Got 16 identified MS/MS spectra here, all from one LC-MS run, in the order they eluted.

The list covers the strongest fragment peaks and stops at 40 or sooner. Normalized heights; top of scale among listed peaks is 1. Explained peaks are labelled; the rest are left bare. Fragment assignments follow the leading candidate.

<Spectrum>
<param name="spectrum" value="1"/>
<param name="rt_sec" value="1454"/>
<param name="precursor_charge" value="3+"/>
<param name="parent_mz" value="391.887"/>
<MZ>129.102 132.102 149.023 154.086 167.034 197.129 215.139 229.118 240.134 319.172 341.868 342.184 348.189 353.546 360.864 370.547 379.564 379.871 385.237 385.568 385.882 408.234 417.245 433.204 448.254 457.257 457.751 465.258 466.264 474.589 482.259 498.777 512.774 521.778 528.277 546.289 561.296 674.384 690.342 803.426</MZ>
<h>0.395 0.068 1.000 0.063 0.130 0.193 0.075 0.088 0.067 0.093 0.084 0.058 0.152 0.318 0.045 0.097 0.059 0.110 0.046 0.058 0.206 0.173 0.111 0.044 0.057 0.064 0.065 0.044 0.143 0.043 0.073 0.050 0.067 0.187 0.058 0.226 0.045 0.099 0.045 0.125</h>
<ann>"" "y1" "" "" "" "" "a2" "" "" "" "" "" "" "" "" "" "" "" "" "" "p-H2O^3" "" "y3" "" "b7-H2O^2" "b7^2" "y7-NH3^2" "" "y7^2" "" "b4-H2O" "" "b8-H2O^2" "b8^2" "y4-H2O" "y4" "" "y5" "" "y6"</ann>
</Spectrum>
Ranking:
1. ELKEKEREL (confident, 99%)

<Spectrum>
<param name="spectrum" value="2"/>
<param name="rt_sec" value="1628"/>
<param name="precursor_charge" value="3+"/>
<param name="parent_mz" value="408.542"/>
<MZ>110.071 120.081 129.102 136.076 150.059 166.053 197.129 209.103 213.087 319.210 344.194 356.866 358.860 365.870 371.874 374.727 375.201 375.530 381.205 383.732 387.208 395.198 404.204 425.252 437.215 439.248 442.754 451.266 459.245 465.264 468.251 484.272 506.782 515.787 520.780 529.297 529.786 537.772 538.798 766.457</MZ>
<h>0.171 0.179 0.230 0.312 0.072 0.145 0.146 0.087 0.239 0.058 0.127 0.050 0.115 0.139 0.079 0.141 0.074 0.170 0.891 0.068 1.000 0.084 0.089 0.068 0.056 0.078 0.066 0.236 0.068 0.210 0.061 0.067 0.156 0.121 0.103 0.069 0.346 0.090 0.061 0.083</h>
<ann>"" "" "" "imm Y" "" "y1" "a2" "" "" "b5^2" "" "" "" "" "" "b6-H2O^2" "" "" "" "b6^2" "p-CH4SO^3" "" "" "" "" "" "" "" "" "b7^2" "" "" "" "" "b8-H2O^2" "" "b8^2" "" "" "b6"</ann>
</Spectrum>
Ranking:
1. (-17.03)-QLKRKEYEM(+15.99) (confident, 99%)

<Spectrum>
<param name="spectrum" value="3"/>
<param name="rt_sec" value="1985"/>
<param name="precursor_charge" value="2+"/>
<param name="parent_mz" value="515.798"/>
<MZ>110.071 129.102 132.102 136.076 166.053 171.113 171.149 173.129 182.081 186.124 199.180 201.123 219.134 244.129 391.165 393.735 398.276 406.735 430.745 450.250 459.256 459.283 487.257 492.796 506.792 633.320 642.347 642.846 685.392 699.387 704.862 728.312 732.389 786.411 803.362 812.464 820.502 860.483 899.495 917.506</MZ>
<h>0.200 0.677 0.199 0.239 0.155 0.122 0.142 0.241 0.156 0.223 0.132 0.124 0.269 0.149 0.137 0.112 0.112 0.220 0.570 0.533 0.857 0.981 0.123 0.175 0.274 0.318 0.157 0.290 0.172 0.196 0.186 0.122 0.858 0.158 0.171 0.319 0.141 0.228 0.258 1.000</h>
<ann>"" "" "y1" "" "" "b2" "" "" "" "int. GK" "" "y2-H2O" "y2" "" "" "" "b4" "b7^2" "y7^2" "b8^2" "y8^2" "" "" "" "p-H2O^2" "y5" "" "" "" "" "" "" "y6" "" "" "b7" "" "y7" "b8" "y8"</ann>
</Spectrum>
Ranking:
1. LGKVREESL (confident, 99%)

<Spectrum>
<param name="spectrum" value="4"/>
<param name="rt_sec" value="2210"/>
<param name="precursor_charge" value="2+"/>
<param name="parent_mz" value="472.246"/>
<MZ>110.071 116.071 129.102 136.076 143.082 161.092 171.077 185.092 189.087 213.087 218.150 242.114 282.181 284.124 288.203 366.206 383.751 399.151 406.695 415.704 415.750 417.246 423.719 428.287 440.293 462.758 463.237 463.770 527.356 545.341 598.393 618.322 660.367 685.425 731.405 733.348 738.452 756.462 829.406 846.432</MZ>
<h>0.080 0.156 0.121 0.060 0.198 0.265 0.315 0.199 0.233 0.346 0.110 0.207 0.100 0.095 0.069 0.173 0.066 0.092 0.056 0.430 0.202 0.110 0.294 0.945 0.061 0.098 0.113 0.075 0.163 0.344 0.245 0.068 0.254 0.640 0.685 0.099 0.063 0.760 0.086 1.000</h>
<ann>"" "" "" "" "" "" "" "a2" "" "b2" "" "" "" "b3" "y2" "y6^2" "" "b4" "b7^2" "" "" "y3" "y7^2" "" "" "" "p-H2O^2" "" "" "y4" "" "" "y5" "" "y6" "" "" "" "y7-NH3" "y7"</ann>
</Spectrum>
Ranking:
1. PDADKERL (confident, 99%)
Probable second peptide in the scan: STASAVPLAK (2+), giving 189.087: b2; 218.150: y2; 428.287: y4; 527.356: y5; 598.393: y6; 685.425: y7; 756.462: y8

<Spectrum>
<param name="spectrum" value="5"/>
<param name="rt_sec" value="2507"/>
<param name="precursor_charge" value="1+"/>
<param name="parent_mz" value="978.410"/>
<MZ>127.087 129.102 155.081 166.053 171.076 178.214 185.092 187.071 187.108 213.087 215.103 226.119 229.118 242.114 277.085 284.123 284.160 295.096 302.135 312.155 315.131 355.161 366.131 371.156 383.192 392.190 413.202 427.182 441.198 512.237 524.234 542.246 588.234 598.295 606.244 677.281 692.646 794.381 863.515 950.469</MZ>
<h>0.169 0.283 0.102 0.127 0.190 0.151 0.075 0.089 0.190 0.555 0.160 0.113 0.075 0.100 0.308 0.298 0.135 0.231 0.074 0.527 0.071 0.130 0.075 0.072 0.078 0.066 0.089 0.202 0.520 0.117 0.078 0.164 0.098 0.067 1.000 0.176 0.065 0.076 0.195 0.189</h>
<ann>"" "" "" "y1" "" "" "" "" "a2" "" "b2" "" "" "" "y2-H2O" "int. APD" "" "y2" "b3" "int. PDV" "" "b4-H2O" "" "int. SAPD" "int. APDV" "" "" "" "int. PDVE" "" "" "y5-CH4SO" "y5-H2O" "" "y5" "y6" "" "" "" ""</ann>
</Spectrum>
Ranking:
1. DVSAPDVEM(+15.99) (confident, 99%)

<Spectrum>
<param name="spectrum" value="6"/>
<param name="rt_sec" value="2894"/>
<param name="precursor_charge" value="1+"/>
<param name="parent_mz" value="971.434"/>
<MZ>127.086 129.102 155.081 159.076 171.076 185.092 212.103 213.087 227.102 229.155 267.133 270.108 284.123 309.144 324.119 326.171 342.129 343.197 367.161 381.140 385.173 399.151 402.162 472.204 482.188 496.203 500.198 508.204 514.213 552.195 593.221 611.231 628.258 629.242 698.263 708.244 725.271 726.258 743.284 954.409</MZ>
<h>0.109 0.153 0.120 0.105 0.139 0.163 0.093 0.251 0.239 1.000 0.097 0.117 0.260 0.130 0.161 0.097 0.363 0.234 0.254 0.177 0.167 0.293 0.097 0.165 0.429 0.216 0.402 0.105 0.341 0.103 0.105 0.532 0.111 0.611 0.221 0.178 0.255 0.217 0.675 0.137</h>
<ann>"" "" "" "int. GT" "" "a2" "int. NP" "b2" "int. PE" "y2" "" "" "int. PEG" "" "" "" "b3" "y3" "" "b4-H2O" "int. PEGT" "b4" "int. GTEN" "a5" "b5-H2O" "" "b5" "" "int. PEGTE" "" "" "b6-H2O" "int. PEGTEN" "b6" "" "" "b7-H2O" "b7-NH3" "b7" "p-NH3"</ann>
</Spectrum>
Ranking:
1. DPEGTENPL (confident, 99%)

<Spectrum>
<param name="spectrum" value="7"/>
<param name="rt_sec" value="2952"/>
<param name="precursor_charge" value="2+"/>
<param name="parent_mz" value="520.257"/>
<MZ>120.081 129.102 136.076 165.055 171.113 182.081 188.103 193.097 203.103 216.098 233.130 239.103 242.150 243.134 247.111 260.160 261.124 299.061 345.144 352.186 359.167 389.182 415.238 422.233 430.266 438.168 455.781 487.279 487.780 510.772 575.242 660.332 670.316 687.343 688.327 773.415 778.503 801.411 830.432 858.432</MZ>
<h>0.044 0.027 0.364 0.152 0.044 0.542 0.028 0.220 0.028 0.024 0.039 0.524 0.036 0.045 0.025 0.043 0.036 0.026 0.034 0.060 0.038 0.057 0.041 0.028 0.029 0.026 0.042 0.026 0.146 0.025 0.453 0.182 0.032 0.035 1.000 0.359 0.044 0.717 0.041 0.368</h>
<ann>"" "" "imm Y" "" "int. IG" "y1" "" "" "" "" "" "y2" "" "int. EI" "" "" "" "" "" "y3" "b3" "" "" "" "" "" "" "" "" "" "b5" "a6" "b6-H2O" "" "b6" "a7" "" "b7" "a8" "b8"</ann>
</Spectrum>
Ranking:
1. RSDSEIIGY (confident, 99%)

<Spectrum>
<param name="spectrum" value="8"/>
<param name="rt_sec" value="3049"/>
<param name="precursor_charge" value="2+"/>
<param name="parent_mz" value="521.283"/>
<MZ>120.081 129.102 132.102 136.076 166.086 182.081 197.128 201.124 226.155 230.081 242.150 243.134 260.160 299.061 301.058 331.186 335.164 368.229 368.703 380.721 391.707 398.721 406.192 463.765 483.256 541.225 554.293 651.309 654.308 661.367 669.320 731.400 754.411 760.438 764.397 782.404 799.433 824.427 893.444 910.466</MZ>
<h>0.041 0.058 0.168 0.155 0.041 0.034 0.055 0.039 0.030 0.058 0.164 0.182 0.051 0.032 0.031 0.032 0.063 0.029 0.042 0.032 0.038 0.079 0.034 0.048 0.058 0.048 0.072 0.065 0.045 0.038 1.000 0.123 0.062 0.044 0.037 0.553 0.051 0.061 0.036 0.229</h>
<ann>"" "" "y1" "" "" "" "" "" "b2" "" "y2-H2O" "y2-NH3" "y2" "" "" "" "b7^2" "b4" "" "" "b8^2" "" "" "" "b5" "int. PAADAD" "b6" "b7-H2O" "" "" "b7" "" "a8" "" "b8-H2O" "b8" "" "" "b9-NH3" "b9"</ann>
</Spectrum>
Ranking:
1. KPAADADLQL (confident, 99%)

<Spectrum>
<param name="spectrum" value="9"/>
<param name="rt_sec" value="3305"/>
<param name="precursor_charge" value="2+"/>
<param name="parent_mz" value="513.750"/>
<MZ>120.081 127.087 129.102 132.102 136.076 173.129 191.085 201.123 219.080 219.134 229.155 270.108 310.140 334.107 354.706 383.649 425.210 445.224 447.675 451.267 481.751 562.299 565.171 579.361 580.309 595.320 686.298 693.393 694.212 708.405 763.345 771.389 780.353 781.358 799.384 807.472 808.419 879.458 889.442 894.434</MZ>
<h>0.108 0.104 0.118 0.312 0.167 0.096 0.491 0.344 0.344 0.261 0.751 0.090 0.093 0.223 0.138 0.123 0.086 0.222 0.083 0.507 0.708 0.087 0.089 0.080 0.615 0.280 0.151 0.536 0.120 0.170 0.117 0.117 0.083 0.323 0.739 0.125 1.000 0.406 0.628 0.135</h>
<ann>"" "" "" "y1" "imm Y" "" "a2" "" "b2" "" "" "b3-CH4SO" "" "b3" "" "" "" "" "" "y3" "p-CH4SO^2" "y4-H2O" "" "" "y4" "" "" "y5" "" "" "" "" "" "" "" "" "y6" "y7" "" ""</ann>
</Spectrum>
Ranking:
1. M(+15.99)ADIEYRL (confident, 99%)

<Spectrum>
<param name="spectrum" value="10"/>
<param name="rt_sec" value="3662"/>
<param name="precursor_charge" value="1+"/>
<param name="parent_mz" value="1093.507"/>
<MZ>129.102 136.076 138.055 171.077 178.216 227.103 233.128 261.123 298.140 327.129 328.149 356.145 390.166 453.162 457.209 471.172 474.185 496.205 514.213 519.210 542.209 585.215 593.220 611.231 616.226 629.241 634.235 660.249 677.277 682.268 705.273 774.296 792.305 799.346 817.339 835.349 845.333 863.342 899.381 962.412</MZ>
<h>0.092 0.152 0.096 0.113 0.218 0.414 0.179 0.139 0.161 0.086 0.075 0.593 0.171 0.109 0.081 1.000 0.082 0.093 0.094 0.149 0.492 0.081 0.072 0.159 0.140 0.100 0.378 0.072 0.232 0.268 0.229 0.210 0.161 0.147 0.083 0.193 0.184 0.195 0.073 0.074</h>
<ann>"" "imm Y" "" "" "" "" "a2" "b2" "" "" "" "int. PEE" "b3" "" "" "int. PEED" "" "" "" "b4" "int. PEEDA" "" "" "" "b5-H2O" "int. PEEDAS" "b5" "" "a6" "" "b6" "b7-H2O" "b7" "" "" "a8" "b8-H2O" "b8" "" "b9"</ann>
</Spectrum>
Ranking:
1. YPEEDASAVL (confident, 99%)

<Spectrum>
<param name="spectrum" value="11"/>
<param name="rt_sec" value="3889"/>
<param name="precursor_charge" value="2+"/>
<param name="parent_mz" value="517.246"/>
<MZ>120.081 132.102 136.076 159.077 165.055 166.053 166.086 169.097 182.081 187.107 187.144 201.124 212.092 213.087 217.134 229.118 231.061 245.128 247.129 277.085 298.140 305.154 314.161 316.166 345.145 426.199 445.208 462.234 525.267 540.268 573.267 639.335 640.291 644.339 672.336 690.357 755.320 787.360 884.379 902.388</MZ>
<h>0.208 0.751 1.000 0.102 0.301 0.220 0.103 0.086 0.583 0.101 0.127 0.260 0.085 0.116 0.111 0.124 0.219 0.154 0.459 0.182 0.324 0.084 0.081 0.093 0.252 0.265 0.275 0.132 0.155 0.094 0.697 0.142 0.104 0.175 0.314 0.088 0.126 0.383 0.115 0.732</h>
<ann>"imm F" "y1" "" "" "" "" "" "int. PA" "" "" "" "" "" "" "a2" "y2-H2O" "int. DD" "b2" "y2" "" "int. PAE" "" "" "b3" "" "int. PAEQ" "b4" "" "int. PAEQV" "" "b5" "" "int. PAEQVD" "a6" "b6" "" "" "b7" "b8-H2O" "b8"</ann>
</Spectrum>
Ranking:
1. FPAEQVDDL (fairly confident, 95%)

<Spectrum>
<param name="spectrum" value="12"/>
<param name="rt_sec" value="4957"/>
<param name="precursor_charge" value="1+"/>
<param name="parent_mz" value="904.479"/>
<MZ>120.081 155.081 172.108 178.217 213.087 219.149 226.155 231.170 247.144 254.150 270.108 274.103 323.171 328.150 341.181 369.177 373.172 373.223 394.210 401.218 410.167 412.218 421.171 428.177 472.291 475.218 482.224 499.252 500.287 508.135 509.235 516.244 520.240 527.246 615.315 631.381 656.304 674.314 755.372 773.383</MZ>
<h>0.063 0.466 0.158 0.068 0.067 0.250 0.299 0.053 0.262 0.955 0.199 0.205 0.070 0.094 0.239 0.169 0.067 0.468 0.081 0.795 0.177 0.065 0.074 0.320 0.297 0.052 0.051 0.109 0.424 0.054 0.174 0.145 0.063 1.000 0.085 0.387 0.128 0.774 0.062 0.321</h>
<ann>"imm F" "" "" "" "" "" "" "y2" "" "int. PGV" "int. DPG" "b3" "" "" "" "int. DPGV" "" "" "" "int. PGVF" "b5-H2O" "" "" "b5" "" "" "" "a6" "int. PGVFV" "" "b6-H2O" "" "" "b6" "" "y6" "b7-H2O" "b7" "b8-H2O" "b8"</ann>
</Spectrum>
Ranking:
1. SADPGVFVL (confident, 99%)

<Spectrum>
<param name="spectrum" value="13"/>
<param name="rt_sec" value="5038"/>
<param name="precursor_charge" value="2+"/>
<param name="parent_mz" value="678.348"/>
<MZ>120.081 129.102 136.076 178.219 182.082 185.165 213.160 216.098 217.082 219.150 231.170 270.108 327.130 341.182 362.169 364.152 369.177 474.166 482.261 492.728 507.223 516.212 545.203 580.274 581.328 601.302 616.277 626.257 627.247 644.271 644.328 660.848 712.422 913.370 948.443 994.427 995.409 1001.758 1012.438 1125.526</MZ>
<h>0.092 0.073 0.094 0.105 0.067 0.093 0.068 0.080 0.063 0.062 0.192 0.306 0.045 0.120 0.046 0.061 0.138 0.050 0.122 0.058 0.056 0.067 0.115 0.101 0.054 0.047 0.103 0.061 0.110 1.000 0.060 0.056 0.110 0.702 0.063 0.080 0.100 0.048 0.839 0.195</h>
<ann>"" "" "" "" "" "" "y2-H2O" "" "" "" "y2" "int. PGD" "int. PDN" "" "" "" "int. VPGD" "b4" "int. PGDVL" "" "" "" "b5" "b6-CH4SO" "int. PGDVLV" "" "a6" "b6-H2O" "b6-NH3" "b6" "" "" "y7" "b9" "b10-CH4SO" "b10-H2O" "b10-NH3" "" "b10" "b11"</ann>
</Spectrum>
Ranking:
1. M(+15.99)PDNAVPGDVLVL (confident, 99%)

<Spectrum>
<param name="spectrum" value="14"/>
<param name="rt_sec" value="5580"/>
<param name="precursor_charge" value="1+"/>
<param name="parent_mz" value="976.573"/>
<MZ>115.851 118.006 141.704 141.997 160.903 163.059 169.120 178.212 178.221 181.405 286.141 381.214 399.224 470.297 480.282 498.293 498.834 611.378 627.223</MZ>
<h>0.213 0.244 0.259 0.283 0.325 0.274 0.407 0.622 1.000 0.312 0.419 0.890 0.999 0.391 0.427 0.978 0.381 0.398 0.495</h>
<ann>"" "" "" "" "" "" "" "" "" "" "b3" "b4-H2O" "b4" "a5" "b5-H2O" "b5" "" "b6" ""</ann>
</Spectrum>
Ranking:
1. SPTLVIAYL (confident, 98%)

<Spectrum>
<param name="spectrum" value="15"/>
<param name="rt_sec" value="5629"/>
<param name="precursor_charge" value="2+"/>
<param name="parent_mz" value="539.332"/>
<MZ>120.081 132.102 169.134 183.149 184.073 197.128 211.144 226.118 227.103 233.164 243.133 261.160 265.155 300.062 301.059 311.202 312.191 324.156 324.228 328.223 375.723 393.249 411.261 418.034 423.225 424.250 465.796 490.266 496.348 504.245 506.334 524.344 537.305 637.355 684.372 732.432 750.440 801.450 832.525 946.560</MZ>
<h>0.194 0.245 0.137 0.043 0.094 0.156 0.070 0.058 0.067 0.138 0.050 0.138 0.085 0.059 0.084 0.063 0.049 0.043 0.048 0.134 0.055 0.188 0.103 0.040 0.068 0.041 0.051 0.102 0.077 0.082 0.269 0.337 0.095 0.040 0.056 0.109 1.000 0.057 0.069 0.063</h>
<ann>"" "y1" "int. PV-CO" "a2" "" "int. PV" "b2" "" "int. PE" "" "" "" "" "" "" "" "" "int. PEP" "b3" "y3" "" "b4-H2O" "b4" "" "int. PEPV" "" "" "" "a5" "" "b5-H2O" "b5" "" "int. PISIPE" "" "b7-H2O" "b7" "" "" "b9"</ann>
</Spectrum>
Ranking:
1. LPISIPEPVL (fairly confident, 95%)

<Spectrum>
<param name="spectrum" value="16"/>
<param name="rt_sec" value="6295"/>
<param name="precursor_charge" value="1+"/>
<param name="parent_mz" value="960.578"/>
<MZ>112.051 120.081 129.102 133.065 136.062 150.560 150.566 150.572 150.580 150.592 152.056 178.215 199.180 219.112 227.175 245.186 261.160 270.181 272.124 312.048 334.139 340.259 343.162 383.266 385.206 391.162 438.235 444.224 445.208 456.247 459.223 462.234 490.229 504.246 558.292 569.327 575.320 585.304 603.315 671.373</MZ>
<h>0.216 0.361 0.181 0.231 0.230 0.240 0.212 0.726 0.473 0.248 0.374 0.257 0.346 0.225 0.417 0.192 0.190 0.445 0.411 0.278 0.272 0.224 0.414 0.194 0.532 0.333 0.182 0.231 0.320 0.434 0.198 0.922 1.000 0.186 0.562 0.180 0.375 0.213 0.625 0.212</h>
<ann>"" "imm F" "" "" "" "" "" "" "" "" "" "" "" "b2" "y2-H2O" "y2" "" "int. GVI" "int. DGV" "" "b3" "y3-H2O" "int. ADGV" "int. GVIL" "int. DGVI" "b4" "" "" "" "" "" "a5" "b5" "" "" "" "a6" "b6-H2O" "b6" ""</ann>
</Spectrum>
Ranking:
1. FADGVILLL (confident, 99%)

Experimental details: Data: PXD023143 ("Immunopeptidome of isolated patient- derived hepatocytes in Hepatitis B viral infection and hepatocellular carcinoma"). Taxonomy: Homo sapiens. The sample: extract: HLA-I bound peptides (immunoprecipitation). No protease was added before measurement. Spectra were acquired by HCD fragmentation; the instrument was Orbitrap Fusion Lumos.